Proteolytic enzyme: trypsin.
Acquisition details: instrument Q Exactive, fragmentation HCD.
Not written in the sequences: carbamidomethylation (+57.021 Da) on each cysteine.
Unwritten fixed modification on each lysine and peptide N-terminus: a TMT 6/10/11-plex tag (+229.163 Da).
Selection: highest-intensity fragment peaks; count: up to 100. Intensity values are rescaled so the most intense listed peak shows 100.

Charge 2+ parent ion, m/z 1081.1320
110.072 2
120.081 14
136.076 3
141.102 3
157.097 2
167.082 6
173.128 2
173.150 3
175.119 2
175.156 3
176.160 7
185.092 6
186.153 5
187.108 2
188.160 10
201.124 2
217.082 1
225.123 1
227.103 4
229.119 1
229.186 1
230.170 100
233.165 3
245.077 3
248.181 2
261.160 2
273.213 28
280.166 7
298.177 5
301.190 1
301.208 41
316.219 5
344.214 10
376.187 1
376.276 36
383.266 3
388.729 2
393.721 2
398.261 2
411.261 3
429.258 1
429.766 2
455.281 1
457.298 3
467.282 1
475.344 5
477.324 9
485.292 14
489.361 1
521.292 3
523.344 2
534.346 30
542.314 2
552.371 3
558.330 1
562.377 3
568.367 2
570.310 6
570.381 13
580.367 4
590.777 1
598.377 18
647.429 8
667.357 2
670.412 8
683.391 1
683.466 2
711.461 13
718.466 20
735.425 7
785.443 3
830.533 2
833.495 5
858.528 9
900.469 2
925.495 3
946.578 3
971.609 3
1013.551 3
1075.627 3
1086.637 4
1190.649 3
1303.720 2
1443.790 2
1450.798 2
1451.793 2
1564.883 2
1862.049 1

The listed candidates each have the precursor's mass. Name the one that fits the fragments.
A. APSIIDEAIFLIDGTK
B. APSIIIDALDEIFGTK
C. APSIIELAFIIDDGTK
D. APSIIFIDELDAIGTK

Answer: D

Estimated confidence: 99%
Annotation: 376.28 is y1 +K | 477.32 is y2 +T | 534.35 is y3 +G | 647.43 is y4 +I | 718.47 is y5 +A | 833.50 is y6 +D | 946.58 is y7 +L | 1075.63 is y8 +E | 1190.65 is y9 +D | 1303.72 is y10 +I | 1450.80 is y11 +F | 301.21 is b1 +A | 398.26 is b2 +P | 485.29 is b3 +S | 598.38 is b4 +I | 711.46 is b5 +I | 858.53 is b6 +F | 971.61 is b7 +I | 1086.64 is b8 +D | 1443.79 is b11 +ELD | 467.28 is b3-H2O | 580.37 is b4-H2O | 273.21 is a1 | 457.30 is a3 | 570.38 is a4 | 683.47 is a5 | 830.53 is a6 | 157.10 is internal PS-CO | 167.08 is internal PS-H2O | 173.13 is internal SI-CO | 185.09 is internal PS | 201.12 is internal SI | 217.08 is internal DE-CO | 229.12 is internal ID | 233.17 is internal IF-CO | 245.08 is internal DE | 261.16 is internal IF | 280.17 is internal PSI-H2O | 298.18 is internal PSI | 376.19 is internal FID | 411.26 is internal PSII | 558.33 is internal PSIIF | 120.08 is imm(F) | 230.17 is tag ion | 1451.79 is y11 isotope